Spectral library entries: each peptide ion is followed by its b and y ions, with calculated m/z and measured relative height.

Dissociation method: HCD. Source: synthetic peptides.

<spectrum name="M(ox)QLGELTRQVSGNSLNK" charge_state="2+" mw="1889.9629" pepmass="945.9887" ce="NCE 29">
<mass_to_charge>147.113 261.156 276.101 374.240 389.185 461.272 632.336 719.368 759.372 808.442 946.495 1172.609 1502.792 1630.822</mass_to_charge>
<i>0.01 0.05 0.03 0.02 0.03 0.02 0.02 0.03 0.01 0.02 1.00 0.03 0.01 0.02</i>
<annotation>"y1" "y2" "b2" "y3" "b3" "y4" "y6" "y7" "b14++" "y15++" "y9" "b10" "y14" "b15"</annotation>
</spectrum>

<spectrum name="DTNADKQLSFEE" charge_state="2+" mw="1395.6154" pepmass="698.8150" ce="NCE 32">
<mass_to_charge>148.060 217.082 331.125 387.175 402.162 424.171 443.717 487.233 511.203 517.189 624.288 645.284 773.342 880.441 886.427 973.458 995.468 1066.505 1120.527 1180.548 1249.570</mass_to_charge>
<i>1.00 0.45 0.42 0.06 0.42 0.24 0.06 0.09 0.06 0.24 0.03 0.15 0.39 0.09 0.33 0.27 0.15 0.09 0.09 0.06 0.03</i>
<annotation>"y1" "b2" "b3" "b7++" "b4" "y3" "b8++" "b9++" "y4" "b5" "y5" "b6" "b7" "y7" "b8" "b9" "y8" "y9" "b10" "y10" "b11"</annotation>
</spectrum>

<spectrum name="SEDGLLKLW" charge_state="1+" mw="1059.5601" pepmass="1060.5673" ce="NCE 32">
<mass_to_charge>205.097 217.082 318.181 332.109 389.130 446.276 502.214 559.360 615.298 729.466 743.393 856.477</mass_to_charge>
<i>0.04 0.14 0.14 0.12 0.38 0.57 0.81 0.18 0.43 0.07 0.19 1.00</i>
<annotation>"y1" "b2" "y2" "b3" "b4" "y3" "b5" "y4" "b6" "y6" "b7" "b8"</annotation>
</spectrum>

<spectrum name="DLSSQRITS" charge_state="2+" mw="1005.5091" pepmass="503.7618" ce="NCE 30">
<mass_to_charge>106.050 207.098 229.118 316.150 389.706 446.248 451.241 476.283 604.341 687.342 691.373 778.405 800.426 901.474</mass_to_charge>
<i>0.04 0.11 0.34 0.06 0.02 0.01 0.04 0.06 0.15 0.08 0.31 1.00 0.09 0.04</i>
<annotation>"y1" "y2" "b2" "b3" "y7++" "y8++" "b8++" "y4" "y5" "b6" "y6" "y7" "b7" "b8"</annotation>
</spectrum>

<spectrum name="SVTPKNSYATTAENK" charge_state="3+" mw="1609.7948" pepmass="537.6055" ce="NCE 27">
<mass_to_charge>147.113 187.108 261.156 281.645 288.155 332.169 357.693 367.688 390.198 439.224 461.235 474.743 525.267 562.283 613.804 662.331 663.331 712.854 714.378 734.368 762.389 877.441 897.431 948.479 984.463 1098.506</mass_to_charge>
<i>0.03 0.50 0.15 0.04 0.21 0.14 0.02 0.04 0.07 0.03 0.25 0.04 0.03 0.46 0.14 0.52 0.77 1.00 0.29 0.50 0.13 0.16 0.02 0.09 0.02 0.05</i>
<annotation>"y1" "b2" "y2" "y5++" "b3" "y6++" "b7++" "y7++" "y3" "b8++" "y4" "b9++" "b10++" "y5" "y11++" "y12++" "y6" "y13++" "b7" "y7" "y14++" "b8" "y8" "b9" "y9" "y10"</annotation>
</spectrum>

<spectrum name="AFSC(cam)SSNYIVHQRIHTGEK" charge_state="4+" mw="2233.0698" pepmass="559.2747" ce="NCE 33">
<mass_to_charge>147.113 219.113 306.145 333.177 434.225 484.767 494.272 553.297 561.297 571.283 590.308 602.831 643.651 659.373 672.662 740.905 797.926 840.469 841.442 884.958 964.973 968.527 1008.489 1105.586 1204.655</mass_to_charge>
<i>0.26 0.28 0.05 0.09 0.20 0.12 0.07 0.48 0.08 0.12 0.11 0.38 0.15 0.44 0.05 0.35 0.26 0.05 0.40 1.00 0.05 0.06 0.05 0.07 0.07</i>
<annotation>"y1" "b2" "b3" "y3" "y4" "y8++" "y12+++" "y9++" "y14+++" "y5" "y15+++" "y10++" "y16+++" "y11++" "y17+++" "y12++" "y13++" "y7" "y14++" "y15++" "y16++" "y8" "y17++" "y9" "y10"</annotation>
</spectrum>

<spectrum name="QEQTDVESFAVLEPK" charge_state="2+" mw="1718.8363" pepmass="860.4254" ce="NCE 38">
<mass_to_charge>147.113 244.166 258.108 373.208 386.167 486.292 487.215 585.361 656.398 803.466 890.498 1019.541 1233.636 1334.684</mass_to_charge>
<i>0.20 1.00 0.24 0.06 0.08 0.14 0.02 0.07 0.06 0.03 0.08 0.06 0.02 0.02</i>
<annotation>"y1" "y2" "b2" "y3" "b3" "y4" "b4" "y5" "y6" "y7" "y8" "y9" "y11" "y12"</annotation>
</spectrum>

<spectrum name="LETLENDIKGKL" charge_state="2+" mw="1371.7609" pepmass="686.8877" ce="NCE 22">
<mass_to_charge>243.134 317.218 344.182 445.313 457.266 557.293 558.397 565.824 621.340 630.346 787.467 815.378 916.510 928.462 1029.594 1056.557 1130.642</mass_to_charge>
<i>0.41 0.28 0.25 0.17 0.13 0.08 0.15 1.00 0.88 0.47 0.23 0.14 0.34 0.10 0.22 0.13 0.41</i>
<annotation>"b2" "y3" "b3" "y4" "b4" "b10++" "y5" "y10++" "b11++" "y11++" "y7" "b7" "y8" "b8" "y9" "b9" "y10"</annotation>
</spectrum>

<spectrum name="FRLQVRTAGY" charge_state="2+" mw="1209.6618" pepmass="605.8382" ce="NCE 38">
<mass_to_charge>182.081 239.103 304.177 310.140 400.748 411.187 417.261 451.272 486.791 515.301 532.304 545.319 567.289 644.388 666.357 794.416 907.500</mass_to_charge>
<i>0.90 0.48 0.28 0.05 0.23 0.02 0.07 0.11 0.05 0.15 0.13 0.30 0.22 0.25 0.33 0.49 1.00</i>
<annotation>"y1" "y2" "b2" "y3" "b6++" "y4" "b3" "b7++" "b8++" "b9++" "y9++" "b4" "y5" "b5" "y6" "y7" "y8"</annotation>
</spectrum>

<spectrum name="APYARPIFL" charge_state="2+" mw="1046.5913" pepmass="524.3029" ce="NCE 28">
<mass_to_charge>132.102 169.097 279.170 328.679 332.160 385.221 458.756 488.784 559.299 645.408 716.445 769.436 879.509 916.504 976.561</mass_to_charge>
<i>0.12 0.16 0.20 0.02 0.04 0.05 0.05 1.00 0.05 0.07 0.30 0.18 0.73 0.10 0.09</i>
<annotation>"y1" "b2" "y2" "b6++" "b3" "b7++" "b8++" "y8++" "b5" "y5" "y6" "b7" "y7" "b8" "y8"</annotation>
</spectrum>

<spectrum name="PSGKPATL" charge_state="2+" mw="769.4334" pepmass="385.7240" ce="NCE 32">
<mass_to_charge>132.102 185.092 233.150 242.114 320.177 370.208 401.239 529.334 538.298 586.356 639.346 673.388</mass_to_charge>
<i>0.21 0.45 0.42 0.06 0.06 0.24 1.00 0.09 0.06 0.15 0.03 0.64</i>
<annotation>"y1" "b2" "y2" "b3" "b7++" "b4" "y4" "y5" "b6" "y6" "b7" "y7"</annotation>
</spectrum>

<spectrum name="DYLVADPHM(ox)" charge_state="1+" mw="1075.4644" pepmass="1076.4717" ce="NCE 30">
<mass_to_charge>279.098 303.112 392.182 400.165 491.250 515.192 586.229 677.314 911.426 961.445</mass_to_charge>
<i>0.14 0.26 0.19 1.00 0.06 0.03 0.06 0.02 0.06 0.01</i>
<annotation>"b2" "y2" "b3" "y3" "b4" "y4" "y5" "b6" "b8" "y8"</annotation>
</spectrum>

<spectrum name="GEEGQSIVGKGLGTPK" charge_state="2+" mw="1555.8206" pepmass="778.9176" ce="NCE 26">
<mass_to_charge>147.113 187.071 244.166 316.114 345.213 373.135 402.235 501.194 515.319 528.824 572.340 588.226 592.854 621.364 685.886 700.435 701.310 757.457 800.378 856.525 969.609 985.495 1042.516 1056.641 1155.600 1184.700 1212.622 1241.721 1313.670</mass_to_charge>
<i>0.05 0.19 1.00 0.12 0.11 0.06 0.13 0.15 0.06 0.06 0.37 0.11 0.10 0.65 0.91 0.11 0.18 0.94 0.25 0.90 0.36 0.07 0.02 0.71 0.14 0.07 0.06 0.08 0.47</i>
<annotation>"y1" "b2" "y2" "b3" "y3" "b4" "y4" "b5" "y5" "y11++" "y6" "b6" "y12++" "y13++" "y14++" "y7" "b7" "y8" "b8" "y9" "y10" "b10" "b11" "y11" "b12" "y12" "b13" "y13" "b14"</annotation>
</spectrum>